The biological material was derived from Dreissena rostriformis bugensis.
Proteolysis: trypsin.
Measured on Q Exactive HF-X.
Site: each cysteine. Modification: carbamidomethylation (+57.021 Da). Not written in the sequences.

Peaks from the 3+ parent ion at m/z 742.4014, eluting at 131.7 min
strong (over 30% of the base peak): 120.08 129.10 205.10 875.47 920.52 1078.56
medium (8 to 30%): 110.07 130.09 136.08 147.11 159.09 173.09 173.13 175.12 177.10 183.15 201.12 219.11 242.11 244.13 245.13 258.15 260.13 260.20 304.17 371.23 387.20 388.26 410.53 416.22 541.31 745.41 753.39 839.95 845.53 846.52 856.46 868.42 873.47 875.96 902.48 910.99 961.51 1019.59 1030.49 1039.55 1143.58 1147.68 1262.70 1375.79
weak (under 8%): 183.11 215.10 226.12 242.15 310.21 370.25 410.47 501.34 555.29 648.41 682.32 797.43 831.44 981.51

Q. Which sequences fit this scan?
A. FGVTAASSELDKVGNTFLQLK
Probability: 99%

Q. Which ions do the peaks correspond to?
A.
  120.08 imm(F)
  205.10 b2
  129.10 y1-H2O
  920.52 y8
  875.47 y16²⁺
  961.51 y18²⁺
  147.11 y1
  260.20 y2
  1019.59 y9
  201.12 internal VT
  902.48 y17-NH3²⁺
  173.09 internal TA
  839.95 y15²⁺
  910.99 y17²⁺
  1039.55 y20²⁺
  177.10 a2
  387.20 b4-H2O
  388.26 y3
  1262.70 y11
  304.17 b3
  1375.79 y12
  173.13 internal VT-CO
  371.23 y3-NH3
  244.13 internal DK
  130.09 y1-NH3
  1147.68 y10
  258.15 internal GVT
  831.44 y15-NH3²⁺
  501.34 y4
  648.41 y5
  242.15 internal LQ
  183.11 internal VT-H2O

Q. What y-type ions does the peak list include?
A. y1, y2, y3, y4, y5, y8, y9, y10, y11, y12, y15, y16, y17, y18 and y20.